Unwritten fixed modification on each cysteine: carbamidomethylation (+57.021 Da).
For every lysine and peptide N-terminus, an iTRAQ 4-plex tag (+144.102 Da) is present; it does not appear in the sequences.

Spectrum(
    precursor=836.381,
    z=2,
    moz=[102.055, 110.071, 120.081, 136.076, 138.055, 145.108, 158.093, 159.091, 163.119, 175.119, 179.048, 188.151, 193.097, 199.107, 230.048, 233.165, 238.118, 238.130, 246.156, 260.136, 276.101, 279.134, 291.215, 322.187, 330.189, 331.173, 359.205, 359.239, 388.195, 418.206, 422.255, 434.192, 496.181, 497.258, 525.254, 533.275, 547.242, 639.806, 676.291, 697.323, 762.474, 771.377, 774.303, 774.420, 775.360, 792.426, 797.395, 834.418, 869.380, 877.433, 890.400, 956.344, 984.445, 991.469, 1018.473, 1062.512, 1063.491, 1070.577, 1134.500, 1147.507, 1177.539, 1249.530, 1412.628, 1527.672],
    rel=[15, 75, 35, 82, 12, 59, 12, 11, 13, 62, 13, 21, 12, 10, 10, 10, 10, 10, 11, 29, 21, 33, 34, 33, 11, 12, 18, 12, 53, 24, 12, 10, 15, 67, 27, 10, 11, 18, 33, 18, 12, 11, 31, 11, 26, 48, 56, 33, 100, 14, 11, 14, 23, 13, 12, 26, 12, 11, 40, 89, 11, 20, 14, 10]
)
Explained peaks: 279.13 y2; 774.30 y6; 1147.51 y9; 1412.63 y12; 260.14 b1; 331.17 b2; 388.20 b3; 525.25 b4; 697.32 b11^2+; 497.26 a4; 496.18 PFND(na) internal; 110.07 immonium H; 120.08 immonium F; 136.08 immonium Y; 145.11 intact tag
Candidates:
1. DAGHPLYPFNDPY and a sodium ion in place of a proton (+21.982 Da), position not fixed by the fragments - fairly confident
Protein match: Aldo-keto reductase family 1 member A1 (Akr1a1, Q9JII6); Protein's organism: Mus musculus; Precursor neutral mass: 1670.747 Da

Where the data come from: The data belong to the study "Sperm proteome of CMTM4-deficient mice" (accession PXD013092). Origin (species): Mus musculus. Recorded for this sample: material: sperm; itraq mix: Cmtm4 knockout and wild type. The protease used was trypsin. Tandem mass spectra were obtained on Q Exactive.